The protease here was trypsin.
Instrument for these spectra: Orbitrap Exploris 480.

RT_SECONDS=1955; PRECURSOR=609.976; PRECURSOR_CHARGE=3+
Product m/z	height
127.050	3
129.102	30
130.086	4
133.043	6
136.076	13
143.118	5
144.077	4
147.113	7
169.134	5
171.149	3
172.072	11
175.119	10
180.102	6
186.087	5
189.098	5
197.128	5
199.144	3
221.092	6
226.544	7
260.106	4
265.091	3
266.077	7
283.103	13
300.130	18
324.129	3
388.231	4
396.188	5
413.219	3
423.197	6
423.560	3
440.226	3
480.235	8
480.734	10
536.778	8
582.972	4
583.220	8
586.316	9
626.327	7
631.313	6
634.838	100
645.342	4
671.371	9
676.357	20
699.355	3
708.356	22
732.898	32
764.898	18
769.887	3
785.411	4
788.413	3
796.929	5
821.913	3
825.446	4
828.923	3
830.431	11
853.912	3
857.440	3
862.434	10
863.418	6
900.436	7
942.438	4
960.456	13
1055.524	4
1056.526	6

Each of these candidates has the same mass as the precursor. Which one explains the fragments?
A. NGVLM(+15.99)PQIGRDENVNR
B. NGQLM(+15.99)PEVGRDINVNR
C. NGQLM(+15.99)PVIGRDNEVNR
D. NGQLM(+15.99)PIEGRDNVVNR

Answer: C
b and y ions matched in the spectrum: 8 for A, 12 for B, 14 for C and 11 for D.

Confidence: confident
Peak annotations:
mz,ion
144.077,a2
169.134,int. PV-CO
172.072,b2
175.119,y1
186.087,int. GQ
197.128,int. PV
283.103,b3-NH3
300.130,b3
388.231,y3
396.188,b4-NH3
413.219,b4
480.235,y8^2+
480.734,y8^2+ isotope
536.778,y9^2+
586.316,y10^2+
626.327,y11-NH3^2+
631.313,y5
634.838,y11^2+
676.357,y12-CH4SO^2+
699.355,y12-H2O^2+
708.356,y12^2+
732.898,y13-CH4SO^2+
764.898,y13^2+
796.929,y14-CH4SO^2+
828.923,y14^2+
857.440,y15^2+
942.438,y8-NH3
1055.524,y9-NH3
Likely interfering peptide: YGVDNPAEQVK [z=2] - y1 147.113, b2 221.092, y6 671.371, y7 785.411, y8 900.436, y10 1056.526